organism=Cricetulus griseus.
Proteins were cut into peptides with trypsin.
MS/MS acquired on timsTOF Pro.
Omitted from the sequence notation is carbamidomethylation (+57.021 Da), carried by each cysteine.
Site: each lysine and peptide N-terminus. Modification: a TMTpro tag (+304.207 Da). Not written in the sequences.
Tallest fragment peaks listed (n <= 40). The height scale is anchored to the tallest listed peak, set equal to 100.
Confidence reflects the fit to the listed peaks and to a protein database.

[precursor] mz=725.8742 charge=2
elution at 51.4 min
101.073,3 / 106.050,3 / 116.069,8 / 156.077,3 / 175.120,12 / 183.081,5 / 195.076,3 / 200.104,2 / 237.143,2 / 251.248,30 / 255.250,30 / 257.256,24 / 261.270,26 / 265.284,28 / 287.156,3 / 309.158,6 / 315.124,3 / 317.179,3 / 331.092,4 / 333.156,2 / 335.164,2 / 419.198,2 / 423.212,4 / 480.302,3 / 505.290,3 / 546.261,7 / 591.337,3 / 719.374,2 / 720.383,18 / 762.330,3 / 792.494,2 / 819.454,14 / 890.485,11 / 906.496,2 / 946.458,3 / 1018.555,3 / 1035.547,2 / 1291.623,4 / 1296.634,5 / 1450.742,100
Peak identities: y1 175.120 | b2 505.290 | y4 546.261 | y6 762.330 | y8 946.458 | prec 1450.742
Suggested sequence: AELATDQQDR, 0.65
Observed mass: 1449.734 Da